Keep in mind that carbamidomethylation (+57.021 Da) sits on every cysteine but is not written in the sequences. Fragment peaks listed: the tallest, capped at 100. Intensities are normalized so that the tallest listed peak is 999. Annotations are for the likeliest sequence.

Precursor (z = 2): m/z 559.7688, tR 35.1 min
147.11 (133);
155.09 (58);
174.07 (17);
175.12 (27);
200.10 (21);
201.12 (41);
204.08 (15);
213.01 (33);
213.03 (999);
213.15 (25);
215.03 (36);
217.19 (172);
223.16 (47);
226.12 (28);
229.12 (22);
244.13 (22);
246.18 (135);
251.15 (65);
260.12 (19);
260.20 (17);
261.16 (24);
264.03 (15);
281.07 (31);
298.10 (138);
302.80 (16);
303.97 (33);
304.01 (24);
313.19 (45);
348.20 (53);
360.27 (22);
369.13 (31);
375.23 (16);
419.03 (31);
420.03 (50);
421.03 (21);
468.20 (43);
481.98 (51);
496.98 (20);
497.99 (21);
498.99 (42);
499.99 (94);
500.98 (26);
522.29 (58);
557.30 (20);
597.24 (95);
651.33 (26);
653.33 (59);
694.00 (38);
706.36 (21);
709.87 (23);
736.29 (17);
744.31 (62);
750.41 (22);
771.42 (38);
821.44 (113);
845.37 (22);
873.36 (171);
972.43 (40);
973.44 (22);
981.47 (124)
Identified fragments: 147.11 is y1, 246.18 is y2, 375.23 is y3, 522.29 is y4, 651.33 is y5, 750.41 is y6, 821.44 is y7, 981.47 is y8, 298.10 is b2, 369.13 is b3, 468.20 is b4, 597.24 is b5, 744.31 is b6, 873.36 is b7, 972.43 is b8, 845.37 is a7
Proposed sequence: HCAVEFEVK
Assignment confidence: confident
Modifications: only the fixed ones
Molecular formula: C49H75N13O15S
Calculated mass: 1117.5226 Da
Explained intensity: 33%
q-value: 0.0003
Protein: S-arrestin (saga, Q6NUV2)
Protein positions: 140-148
Taxon: Danio rerio
Order taken from the database: none

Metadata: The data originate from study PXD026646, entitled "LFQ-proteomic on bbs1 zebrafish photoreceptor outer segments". The origin of the sample is Danio rerio. Sample conditions: material: photoreceptor outer segments (retina); genotype: wild type sibling; time: adult, 5 months; extract: sucrose gradient enriched outer segments. Digest: trypsin. Fragmentation: HCD; instrument: Q Exactive HF.